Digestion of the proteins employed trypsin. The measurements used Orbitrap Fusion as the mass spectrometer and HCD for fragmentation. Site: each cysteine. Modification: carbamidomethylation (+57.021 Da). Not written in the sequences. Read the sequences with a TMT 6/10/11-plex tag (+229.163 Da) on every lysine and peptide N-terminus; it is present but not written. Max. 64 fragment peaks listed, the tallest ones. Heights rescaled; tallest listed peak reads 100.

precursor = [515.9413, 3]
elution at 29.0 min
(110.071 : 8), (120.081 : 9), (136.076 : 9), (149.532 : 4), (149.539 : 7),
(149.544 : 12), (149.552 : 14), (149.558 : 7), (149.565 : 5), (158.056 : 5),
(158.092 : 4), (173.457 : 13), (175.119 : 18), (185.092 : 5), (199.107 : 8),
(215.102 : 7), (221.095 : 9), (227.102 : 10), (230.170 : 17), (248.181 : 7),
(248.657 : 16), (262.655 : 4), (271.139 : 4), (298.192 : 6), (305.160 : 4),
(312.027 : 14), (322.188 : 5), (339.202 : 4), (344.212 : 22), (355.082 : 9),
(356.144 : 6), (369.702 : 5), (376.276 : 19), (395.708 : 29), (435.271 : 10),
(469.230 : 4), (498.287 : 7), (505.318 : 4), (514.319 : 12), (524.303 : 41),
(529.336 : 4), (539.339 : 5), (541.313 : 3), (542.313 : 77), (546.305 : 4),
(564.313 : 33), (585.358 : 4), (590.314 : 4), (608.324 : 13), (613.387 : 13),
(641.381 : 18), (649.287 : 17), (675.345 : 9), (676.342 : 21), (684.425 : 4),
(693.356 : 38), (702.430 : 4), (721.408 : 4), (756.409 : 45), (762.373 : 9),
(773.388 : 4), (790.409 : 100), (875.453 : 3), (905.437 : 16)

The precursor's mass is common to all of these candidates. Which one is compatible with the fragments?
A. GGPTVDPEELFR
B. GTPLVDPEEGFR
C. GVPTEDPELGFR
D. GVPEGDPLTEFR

Option A: GGPTVDPEELFR. Totals of matched b and y ions: 12 for A, 2 for B, 2 for C and 2 for D.

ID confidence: 99%
Peak labels: 175.119 (y1); 322.188 (y2); 435.271 (y3); 564.313 (y4); 693.356 (y5); 790.409 (y6); 395.708 (y6²⁺); 905.437 (y7); 344.212 (b2); 542.313 (b4); 641.381 (b5); 756.409 (b6); 158.092 (y1-NH3); 305.160 (y2-NH3); 546.305 (y4-H2O); 675.345 (y5-H2O); 773.388 (y6-NH3); 524.303 (b4-H2O); 514.319 (a4); 613.387 (a5); 199.107 (int. PT); 215.102 (int. VD); 227.102 (int. PE); 356.144 (int. PEE); 469.230 (int. PEEL); 120.081 (F immonium); 230.170 (cleaved tag)